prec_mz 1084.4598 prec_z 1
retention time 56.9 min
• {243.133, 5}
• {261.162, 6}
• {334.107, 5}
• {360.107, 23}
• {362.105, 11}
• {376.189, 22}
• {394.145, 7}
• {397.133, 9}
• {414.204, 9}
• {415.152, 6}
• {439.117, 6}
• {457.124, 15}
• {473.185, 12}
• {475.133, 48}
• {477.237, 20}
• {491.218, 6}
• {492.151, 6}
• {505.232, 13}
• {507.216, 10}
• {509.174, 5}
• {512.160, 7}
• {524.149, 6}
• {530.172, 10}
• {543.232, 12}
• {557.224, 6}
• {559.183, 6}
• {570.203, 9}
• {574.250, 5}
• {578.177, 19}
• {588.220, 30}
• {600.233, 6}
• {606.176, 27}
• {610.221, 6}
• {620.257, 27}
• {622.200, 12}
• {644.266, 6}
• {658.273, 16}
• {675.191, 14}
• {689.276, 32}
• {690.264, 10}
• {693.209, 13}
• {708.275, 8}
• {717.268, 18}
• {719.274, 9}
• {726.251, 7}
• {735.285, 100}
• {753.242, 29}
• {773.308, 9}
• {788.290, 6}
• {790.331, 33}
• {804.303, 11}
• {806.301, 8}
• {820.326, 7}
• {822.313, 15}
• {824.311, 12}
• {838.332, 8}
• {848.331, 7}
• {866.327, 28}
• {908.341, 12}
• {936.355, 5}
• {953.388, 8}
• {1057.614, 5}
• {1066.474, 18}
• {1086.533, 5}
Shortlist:
  FLDEDDMSL (very strong, 99%)
Chemical formula: C46H69N9O19S
Calculated monoisotopic mass: 1083.4430 Da
Share of listed intensity explained: 41%
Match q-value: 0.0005
Source protein: Ankyrin repeat and LEM domain-containing protein 2 (ANKLE2, Q86XL3)
Residues: 640-648
Organism: Homo sapiens
Residues the ladder does not order: F1-L2, S8-L9
Peak identities:
m/z 261.162: b2+
m/z 334.107: internal DMS
m/z 360.107: internal DED
m/z 362.105: internal DDM
m/z 376.189: b3+
m/z 473.185: internal LDED
m/z 475.133: internal DEDD
m/z 477.237: a4+
m/z 505.232: b4+
m/z 620.257: b5+
m/z 717.268: b6-H2O+
m/z 735.285: b6+
m/z 806.301: y7-H2O+
m/z 824.311: y7+
m/z 838.332: a7+
m/z 848.331: b7-H2O+
m/z 866.327: b7+

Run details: The material is from Homo sapiens. A protease was not used on the sample before the peptides were measured. The instrument was timsTOF SCP.